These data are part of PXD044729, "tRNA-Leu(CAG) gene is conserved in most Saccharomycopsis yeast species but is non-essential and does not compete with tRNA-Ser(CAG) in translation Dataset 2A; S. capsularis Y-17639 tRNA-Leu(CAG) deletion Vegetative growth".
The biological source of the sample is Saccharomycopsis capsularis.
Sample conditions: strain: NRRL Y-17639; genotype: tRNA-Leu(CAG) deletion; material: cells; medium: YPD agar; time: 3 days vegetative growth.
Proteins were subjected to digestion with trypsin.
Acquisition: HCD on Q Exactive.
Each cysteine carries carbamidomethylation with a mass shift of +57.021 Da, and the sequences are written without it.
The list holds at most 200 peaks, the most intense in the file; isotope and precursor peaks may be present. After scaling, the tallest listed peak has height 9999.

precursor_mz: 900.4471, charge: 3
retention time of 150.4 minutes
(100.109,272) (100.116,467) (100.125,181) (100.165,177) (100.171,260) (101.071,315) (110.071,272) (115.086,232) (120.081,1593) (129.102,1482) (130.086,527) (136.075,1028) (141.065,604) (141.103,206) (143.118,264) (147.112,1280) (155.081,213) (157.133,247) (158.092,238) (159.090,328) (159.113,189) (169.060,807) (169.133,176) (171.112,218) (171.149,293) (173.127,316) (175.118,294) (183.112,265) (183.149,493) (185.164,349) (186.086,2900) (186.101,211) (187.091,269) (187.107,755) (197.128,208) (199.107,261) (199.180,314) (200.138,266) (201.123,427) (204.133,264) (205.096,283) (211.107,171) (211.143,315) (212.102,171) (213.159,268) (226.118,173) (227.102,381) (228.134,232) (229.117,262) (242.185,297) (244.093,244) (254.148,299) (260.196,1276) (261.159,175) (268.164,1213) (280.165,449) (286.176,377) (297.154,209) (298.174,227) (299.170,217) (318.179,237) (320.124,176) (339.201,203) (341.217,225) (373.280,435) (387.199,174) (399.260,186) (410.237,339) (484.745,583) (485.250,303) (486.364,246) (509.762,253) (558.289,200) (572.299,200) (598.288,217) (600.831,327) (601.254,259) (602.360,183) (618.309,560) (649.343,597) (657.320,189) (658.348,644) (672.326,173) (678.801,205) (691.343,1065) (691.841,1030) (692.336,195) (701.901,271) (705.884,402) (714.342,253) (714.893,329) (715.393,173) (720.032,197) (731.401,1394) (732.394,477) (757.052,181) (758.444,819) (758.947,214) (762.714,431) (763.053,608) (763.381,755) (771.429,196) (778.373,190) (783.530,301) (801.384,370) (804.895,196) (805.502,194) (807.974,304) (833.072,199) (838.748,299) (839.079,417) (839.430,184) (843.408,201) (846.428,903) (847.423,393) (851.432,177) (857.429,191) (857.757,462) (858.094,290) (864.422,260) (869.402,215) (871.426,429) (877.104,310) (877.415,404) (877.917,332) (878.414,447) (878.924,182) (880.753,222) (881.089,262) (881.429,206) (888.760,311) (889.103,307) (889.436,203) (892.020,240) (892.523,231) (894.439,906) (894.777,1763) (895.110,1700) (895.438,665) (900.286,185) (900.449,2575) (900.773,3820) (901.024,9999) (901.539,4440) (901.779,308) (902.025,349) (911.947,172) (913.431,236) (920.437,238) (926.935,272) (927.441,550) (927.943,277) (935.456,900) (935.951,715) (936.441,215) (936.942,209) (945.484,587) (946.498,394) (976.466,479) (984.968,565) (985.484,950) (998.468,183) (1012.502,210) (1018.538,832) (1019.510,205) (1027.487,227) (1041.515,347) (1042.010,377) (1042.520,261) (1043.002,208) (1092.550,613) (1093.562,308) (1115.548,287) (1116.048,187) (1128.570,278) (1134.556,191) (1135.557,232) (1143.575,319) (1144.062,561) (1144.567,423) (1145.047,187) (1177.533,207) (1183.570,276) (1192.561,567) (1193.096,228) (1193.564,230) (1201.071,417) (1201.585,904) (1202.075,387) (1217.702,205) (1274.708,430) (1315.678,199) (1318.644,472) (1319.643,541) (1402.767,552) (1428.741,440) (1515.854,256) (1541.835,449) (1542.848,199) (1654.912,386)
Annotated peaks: no assignments
Proposed peptide: unidentified